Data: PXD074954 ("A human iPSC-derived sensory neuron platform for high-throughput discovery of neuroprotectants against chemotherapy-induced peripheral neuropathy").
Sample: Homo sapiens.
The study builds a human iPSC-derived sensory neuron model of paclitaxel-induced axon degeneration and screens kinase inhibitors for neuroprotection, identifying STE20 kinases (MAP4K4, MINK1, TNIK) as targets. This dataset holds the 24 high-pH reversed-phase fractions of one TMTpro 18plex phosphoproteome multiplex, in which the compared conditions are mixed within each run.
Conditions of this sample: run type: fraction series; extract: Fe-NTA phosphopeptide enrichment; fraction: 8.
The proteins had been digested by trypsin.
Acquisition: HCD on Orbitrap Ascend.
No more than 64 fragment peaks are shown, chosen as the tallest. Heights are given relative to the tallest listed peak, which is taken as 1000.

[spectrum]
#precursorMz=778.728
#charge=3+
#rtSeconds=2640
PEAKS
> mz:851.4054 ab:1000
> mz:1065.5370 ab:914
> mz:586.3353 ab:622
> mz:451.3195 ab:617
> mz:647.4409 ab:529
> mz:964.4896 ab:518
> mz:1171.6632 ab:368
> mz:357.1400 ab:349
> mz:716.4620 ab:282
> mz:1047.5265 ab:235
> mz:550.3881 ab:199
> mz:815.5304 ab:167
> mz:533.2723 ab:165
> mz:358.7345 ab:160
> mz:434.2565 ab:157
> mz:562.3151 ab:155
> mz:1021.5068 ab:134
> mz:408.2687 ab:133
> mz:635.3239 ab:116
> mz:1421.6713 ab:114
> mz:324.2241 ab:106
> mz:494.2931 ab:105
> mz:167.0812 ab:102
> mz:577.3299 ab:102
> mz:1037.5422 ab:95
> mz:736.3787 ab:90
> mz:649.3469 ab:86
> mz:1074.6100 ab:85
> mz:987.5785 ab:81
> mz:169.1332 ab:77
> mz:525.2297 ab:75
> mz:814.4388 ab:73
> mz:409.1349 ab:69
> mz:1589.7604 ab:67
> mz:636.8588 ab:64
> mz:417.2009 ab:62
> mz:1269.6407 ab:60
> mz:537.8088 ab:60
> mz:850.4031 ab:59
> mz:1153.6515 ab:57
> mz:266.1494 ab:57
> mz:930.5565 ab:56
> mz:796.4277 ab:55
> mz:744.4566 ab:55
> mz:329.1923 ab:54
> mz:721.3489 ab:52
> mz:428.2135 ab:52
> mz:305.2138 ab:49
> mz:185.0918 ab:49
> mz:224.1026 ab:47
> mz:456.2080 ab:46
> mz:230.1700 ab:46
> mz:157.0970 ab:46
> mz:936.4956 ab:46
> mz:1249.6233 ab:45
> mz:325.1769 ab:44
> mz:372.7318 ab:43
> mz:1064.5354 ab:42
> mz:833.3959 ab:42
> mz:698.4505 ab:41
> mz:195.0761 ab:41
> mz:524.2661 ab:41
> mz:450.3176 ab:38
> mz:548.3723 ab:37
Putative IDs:
#1 (tmtpro)-EQSSDLTPSGDVS(ph)PVK(tmtpro): very high
PTMs: a TMTpro tag on the N-terminus, phosphorylation on S13 and a TMTpro tag on K16 | Calculated monoisotopic mass: 2333.1649 Da | Backbone bonds with an ion: 13 of 15 | Source protein: Microprocessor complex subunit DGCR8 (DGCR8, Q8WYQ5) | Observed mass: 2333.162 Da | Order taken from the database: P8-S9, G10-D11
Fragment ions: b5 (851.4054), b7 (1065.5370), y9-H3PO4 2+ (586.3353), y1 (451.3195), y3 (647.4409), b6 (964.4896), y9-H3PO4 (1171.6632), internal-PSGD (357.1400), y4-H3PO4 (716.4620), b7-H2O (1047.5265), y2 (550.3881), y5-H3PO4 (815.5304), y4-H3PO4 2+ (358.7345), b1 (434.2565), b2 (562.3151), y5-H3PO4 2+ (408.2687), y9 2+ (635.3239), b11 (1421.6713), y3 2+ (324.2241), y7-H3PO4 2+ (494.2931), internal-PS-H2O (167.0812), a7 (1037.5422), b4 (736.3787), b3 (649.3469), y8-H3PO4 (1074.6100), y7-H3PO4 (987.5785), y4 (814.4388), b13-H3PO4 (1589.7604), y10-H3PO4 2+ (636.8588), internal-SDLT (417.2009), y9 (1269.6407), y8-H3PO4 2+ (537.8088), y6-H3PO4 (930.5565), y4-H2O (796.4277), tag ion (305.2138), internal-PS (185.0918), internal-PSGDV (456.2080), internal-PS-CO (157.0970), a6 (936.4956), b9 (1249.6233), b5-H2O (833.3959)